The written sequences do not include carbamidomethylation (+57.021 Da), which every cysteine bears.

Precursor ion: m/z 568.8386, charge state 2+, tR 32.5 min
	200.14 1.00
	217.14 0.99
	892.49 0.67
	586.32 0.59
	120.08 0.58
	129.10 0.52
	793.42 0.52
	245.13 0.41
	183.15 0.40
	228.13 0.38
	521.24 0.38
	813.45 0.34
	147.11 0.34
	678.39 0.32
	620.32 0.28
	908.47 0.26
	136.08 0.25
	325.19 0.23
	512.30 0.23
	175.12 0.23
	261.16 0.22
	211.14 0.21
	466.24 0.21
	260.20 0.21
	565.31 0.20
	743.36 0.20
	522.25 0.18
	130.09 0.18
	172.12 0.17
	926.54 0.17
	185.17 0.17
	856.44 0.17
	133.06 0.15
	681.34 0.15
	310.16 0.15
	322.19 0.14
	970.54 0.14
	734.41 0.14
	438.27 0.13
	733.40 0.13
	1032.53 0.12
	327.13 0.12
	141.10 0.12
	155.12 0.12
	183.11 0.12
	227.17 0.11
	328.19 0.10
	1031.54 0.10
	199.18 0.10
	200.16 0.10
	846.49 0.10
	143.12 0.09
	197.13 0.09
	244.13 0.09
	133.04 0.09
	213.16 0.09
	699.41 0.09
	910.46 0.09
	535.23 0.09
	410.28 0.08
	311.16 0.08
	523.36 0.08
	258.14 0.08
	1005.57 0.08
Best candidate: LPINIPNDLK
Confidence: almost certain, 99%
Elemental formula: C52H89N13O15
Error: +2.2 ppm
Matched intensity: 25%
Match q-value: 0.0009
Measured neutral mass: 1135.663 Da
Annotation:
147.11,y(1)
260.20,y(2)
586.32,y(5)
699.41,y(6)
813.45,y(7)
512.30,y(9)^2+
211.14,b(2)
438.27,b(4)
129.10,y(1)-H2O
130.09,y(1)-NH3
1005.57,y(9)-H2O
183.15,a(2)
325.19,int PIN
327.13,int PND

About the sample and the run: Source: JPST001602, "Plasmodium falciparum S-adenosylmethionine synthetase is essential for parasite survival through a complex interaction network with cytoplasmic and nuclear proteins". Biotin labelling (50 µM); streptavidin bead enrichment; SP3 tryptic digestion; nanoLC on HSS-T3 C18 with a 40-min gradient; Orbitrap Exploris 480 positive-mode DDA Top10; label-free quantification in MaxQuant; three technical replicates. Sample conditions: organism: Plasmodium falciparum; strain: NF54; extract: streptavidin pull-down of biotinylated proteins; method: nanoLC-MS/MS Orbitrap Exploris 480 DDA positive mode. Protein digestion was performed with trypsin. Ion dissociation was performed by HCD.